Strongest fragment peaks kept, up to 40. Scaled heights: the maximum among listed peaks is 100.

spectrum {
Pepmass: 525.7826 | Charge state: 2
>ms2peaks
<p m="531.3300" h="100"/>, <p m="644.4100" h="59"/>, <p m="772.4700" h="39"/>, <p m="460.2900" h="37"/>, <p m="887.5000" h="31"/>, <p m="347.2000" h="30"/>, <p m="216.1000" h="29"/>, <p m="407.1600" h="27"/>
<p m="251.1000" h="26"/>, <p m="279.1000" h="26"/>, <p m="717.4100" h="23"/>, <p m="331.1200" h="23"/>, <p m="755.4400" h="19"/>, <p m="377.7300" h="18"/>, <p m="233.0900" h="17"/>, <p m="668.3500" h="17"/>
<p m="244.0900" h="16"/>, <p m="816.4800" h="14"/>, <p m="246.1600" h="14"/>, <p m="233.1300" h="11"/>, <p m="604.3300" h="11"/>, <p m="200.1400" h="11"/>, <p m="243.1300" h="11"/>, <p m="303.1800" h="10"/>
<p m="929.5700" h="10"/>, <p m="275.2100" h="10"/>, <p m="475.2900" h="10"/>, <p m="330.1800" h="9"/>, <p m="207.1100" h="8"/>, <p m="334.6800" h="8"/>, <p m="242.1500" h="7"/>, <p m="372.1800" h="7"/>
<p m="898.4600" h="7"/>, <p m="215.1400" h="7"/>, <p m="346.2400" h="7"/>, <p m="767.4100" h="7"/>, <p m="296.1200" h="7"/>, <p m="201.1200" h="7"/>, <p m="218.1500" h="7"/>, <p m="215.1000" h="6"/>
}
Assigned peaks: 215.1400 (int. LT); 242.1500 (int. QL); 246.1600 (y2); 251.1000 (a2); 279.1000 (b2); 330.1800 (y3-NH3); 347.2000 (y3); 377.7300 (y7-H2O²⁺); 407.1600 (b3); 460.2900 (y4); 531.3300 (y5); 644.4100 (y6); 755.4400 (y7-NH3); 772.4700 (y7); 887.5000 (y8)
Peptide: YDQLALTAR (prob. 99%)
Modifications: none | Chemical formula: C46H75N13O15 | Mass error: +0.1 ppm | Explained intensity: 61% | Bond coverage: 7 of 8 | Organism: Rattus norvegicus | Observed mass: 1049.551 Da | Peptide ends: one end was not made by the enzyme | Residues the ladder does not order: A8-R9

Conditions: Sample source (organism): Rattus norvegicus. The study compares the hepatotoxicity of 3-n-butylphthalide and its major metabolites in primary human and rat hepatocytes, and maps covalent protein adducts formed by the reactive metabolite 3-OH-NBP. It also tests whether glutathione or N-acetylcysteine reduces these adducts. The single deposited run appears to be a control sample from rat hepatocytes. Protease: trypsin. The peptides were measured on Q Exactive HF-X.